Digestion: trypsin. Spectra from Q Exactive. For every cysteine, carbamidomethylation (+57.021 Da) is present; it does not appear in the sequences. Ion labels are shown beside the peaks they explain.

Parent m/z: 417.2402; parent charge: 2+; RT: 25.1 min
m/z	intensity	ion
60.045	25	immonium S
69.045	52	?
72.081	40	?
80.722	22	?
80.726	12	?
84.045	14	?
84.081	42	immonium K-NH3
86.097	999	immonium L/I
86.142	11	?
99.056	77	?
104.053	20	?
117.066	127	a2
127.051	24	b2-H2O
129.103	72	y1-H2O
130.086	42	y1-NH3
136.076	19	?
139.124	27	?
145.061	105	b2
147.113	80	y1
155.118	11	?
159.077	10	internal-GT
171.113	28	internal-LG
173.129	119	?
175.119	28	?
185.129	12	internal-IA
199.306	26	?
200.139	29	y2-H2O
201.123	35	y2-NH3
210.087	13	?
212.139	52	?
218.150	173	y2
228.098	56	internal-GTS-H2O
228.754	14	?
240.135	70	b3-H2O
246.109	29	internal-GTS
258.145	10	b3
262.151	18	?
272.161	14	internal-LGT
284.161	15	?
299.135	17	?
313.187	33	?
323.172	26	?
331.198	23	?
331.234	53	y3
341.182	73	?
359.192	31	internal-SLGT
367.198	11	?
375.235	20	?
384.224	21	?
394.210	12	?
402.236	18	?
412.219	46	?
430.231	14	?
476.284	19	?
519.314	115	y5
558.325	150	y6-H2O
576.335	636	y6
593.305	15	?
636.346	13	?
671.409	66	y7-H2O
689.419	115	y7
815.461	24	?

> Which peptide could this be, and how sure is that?
GSLGTSIAK (secure, 99%)

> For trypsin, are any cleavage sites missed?
Zero.

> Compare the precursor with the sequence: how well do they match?
The m/z calculates to 417.2400, so the error is +0.5 ppm.